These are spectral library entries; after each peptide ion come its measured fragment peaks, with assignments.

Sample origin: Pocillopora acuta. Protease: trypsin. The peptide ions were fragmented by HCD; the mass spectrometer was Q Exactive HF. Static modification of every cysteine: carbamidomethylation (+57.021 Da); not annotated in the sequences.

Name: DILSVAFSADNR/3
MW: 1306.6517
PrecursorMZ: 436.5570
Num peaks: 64
101.07 35
102.05 50
104.07 53
110.07 87
116.07 32
120.08 999 Imm-F
122.08 36
129.10 227
130.07 147
130.09 59
131.08 85 internal-SA-CO
135.08 38
136.08 75
141.10 51
143.12 48 internal-VA-CO
147.11 103
156.10 65
159.08 56 internal-SA
159.09 41
159.11 112 internal-SV-CO
163.11 180
170.06 37
171.11 41 internal-VA
173.13 53
175.12 187 y1
183.11 158
187.11 81 internal-SV
191.12 48
197.13 33
199.18 77 internal-IL-CO
201.12 993 a2
204.13 33
207.11 42 internal-FS-CO
208.86 62
215.14 97
227.18 33 internal-IL
229.12 298 b2
235.11 43 internal-FS
243.13 64
251.07 107
258.14 49 internal-SVA
272.13 74 y2-NH3
282.18 111 internal-LSV-H2O
289.16 540 y2
300.19 35 internal-LSV
301.19 93
304.11 47
342.20 62 b3
371.23 34 internal-LSVA
404.19 203 y3
411.22 159 b4-H2O
429.23 45 b4
475.23 258 y4
510.29 71 b5-H2O
544.24 36 y5-H2O
562.26 531 y5
629.39 52
691.32 47 y6-H2O
708.35 50
709.33 259 y6
762.35 69 y7-H2O
780.36 231 y7
879.42 63
966.46 56 y9
Estimated probability: 99%

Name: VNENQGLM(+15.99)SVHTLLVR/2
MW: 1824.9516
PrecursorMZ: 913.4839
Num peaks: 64
129.10 497
130.09 130
136.08 353
147.11 211
169.10 287
175.12 510 y1
185.17 152
208.86 123
213.16 176
214.12 240 b2
216.10 140
243.13 130
244.09 156
274.19 143 y2
284.13 125
286.18 478
314.17 294
342.20 116
343.16 166 b3
381.18 141
387.27 270 y3
500.36 155 y4
510.22 327
533.26 171
585.26 113 b5
601.41 292 y5
611.27 112
639.26 497
656.29 137
676.87 130 y12-NH3++
719.32 677
738.47 539 y6
742.41 136 y13++
767.32 401
785.33 965
798.41 133 y14-NH3++
816.37 999
826.36 156
863.96 149 y15++
864.44 132
869.42 115
872.45 126
872.97 211
881.48 332 precursor-CH4SO++
895.42 943
897.41 118
904.45 243
904.98 203 precursor-NH3++
924.57 391 y8
925.59 152
1007.60 354 y9-CH4SO
1008.62 135
1071.60 252 y9
1177.71 411 y11-CH4SO
1241.71 446 y11
1269.64 186
1305.72 126
1312.66 157
1313.65 107
1369.74 134 y12
1474.74 112
1475.73 117
1538.74 130
1539.75 191
Estimated probability: 99%

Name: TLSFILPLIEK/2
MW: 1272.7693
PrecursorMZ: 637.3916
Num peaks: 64
101.07 68
102.06 46 Imm-E
104.07 42
110.07 104
116.07 26
120.08 268 Imm-F
122.08 38
129.10 191 y1-H2O
130.09 51 y1-NH3
135.08 41
136.08 126
143.12 49
147.11 95 y1
157.13 25
159.09 35
163.11 155
169.13 33
173.13 41 internal-LS-CO
175.12 66
183.11 28 internal-LS-H2O
183.15 49 internal-LP-CO
187.14 999 a2
197.13 36 b2-H2O
199.18 45 internal-IL-CO
200.14 27
201.12 77 internal-LS
207.11 100 internal-SF-CO
211.14 107 internal-LP
215.14 295 b2
227.18 40 internal-IL
229.12 24
233.16 35
235.11 91 internal-SF
243.13 25 internal-IE
251.07 188
258.14 34 y2-H2O
272.17 28
276.16 46 y2
284.16 82 b3-H2O
302.17 69 b3
304.13 38
324.23 92 internal-ILP
330.18 37 internal-LSF-H2O
348.19 99 internal-LSF
385.25 29
388.25 41
389.24 62 y3
403.23 32
431.23 67 b4-H2O
437.31 25 internal-ILPL
453.27 69 internal-PLIE
461.27 35
500.28 31
599.38 478 y5
601.28 35
619.23 41
671.41 31
704.38 39
712.46 217 y6
825.55 155 y7
972.62 79 y8
973.60 34
1059.65 288 y9
1061.63 29
Estimated probability: 99%

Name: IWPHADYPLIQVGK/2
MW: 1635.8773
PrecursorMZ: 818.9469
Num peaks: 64
120.08 205
129.10 441 y1-H2O
130.09 123 y1-NH3
136.08 316 Imm-Y
141.10 369
147.11 190 y1
159.09 143 Imm-W
166.06 220
175.12 157
186.12 137 y2-H2O
187.14 245
199.11 91
204.13 429 y2
207.12 168 internal-PH-CO
208.87 115
209.10 92 internal-HA
215.14 220
228.14 105 internal-QV
235.12 970 internal-PH
242.15 103 internal-IQ
244.11 117
251.15 155
272.18 252 a2
300.17 285 b2
303.20 325 y3
306.16 130 internal-PHA
362.18 146
414.23 174 y4-NH3
421.18 243 internal-PHAD
431.26 211 y4
544.35 103 y5
556.25 96
584.24 259 internal-PHADY
620.84 765 y11++
625.83 400
660.36 116 y12-H2O++
669.36 999 y12++
724.38 99
754.49 415 y7
762.41 108 y13++
794.38 238
801.41 100
810.43 106
849.44 176
883.41 135 b7
891.47 150
892.48 198
907.47 235
917.55 287 y8
938.47 91
1032.58 305 y9
1035.53 249
1043.54 102
1093.55 209 b9
1103.61 690 y10
1119.59 92
1134.59 138
1206.62 89
1240.67 165 y11
1257.69 178
1306.62 88
1307.62 125
1337.72 326 y12
1386.74 120
Estimated probability: 99%

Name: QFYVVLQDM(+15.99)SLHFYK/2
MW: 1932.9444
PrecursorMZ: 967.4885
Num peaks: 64
136.08 332 Imm-Y
147.11 101 y1
159.11 206
175.12 160
185.09 75
187.11 138
212.14 999
227.10 82
228.13 73
231.11 87
248.14 147 a2
251.15 93
276.13 171 b2
299.17 76
367.16 74
421.19 73 b3-H2O
422.17 126 b3-NH3
439.20 246 b3
457.25 64 y3
493.25 83
520.26 77 b4-H2O
521.24 123 b4-NH3
538.27 92 b4
594.30 100 y4
620.31 76 b5-NH3
695.35 80
701.85 164
794.42 109 y6
805.39 96
821.42 269 y13-NH3++
838.47 64
864.46 79
923.46 117 y7-H2O
934.50 73
935.49 98 precursor-CH4SO++
941.46 90 y7
949.48 89
980.96 97
992.47 78
1048.56 109
1056.48 69 y8
1065.59 70
1066.00 115
1070.53 140
1120.54 72 y9-CH4SO
1167.53 67 y9-NH3
1184.55 95 y9
1207.59 96
1208.59 149
1225.61 65
1233.62 149 y10-CH4SO
1297.63 173 y10
1305.64 108
1321.67 140
1332.69 122 y11-CH4SO
1338.70 132
1396.71 108 y11
1397.69 93
1402.70 123
1608.76 179
1687.84 76
1704.84 65
1705.84 94
1722.86 74
Estimated probability: 90%